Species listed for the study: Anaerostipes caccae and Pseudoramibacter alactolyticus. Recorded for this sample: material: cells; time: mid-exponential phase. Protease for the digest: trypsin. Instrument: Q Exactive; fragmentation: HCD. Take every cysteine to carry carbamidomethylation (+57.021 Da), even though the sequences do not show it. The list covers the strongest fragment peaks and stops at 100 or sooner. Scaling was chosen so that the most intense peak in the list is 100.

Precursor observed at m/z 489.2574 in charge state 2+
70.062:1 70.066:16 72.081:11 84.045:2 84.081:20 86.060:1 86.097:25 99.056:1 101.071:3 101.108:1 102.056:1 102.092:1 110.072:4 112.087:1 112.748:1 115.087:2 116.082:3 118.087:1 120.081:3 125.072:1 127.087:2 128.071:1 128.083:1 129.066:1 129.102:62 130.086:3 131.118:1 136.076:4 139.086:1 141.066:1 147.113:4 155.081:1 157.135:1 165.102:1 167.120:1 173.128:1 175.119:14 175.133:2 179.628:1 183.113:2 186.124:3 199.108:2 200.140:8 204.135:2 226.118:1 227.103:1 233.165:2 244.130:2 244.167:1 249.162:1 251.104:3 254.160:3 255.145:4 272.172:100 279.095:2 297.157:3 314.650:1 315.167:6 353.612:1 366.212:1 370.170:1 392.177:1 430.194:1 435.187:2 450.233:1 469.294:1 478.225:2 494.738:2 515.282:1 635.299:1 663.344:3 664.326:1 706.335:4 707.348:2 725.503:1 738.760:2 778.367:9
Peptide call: AKDYIDPR
Match probability: 0.98
Molecular formula: C43H68N12O14
Explained intensity: 60%
Backbone bonds with an ion: 5 of 7
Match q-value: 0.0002
Protein: 3-oxoacyl-[acyl-carrier-protein] synthase 2 (fabF, B0MI42)
Protein positions: 60-67
Protein's organism: Anaerostipes caccae
Precursor neutral mass: 976.500 Da
Order not fixed by the main ion series: A1-K2, I5-D6
Assigned peaks: imm. P = 70.066; imm. K-NH3 = 84.081; imm. L/I = 86.097; imm. K = 101.108; imm. R-NH3 = 112.087; imm. Y = 136.076; y1 = 175.119; b2-NH3 = 183.113; b2 = 200.140; int. KD = 244.130; int. DY-CO = 251.104; y2-H2O = 254.160; y2-NH3 = 255.145; y2 = 272.172; int. DY = 279.095; b3-H2O = 297.157; b3 = 315.167; y3-NH3 = 370.170; a4 = 450.233; b4 = 478.225; y5 = 663.344; b6 = 706.335; y6 = 778.367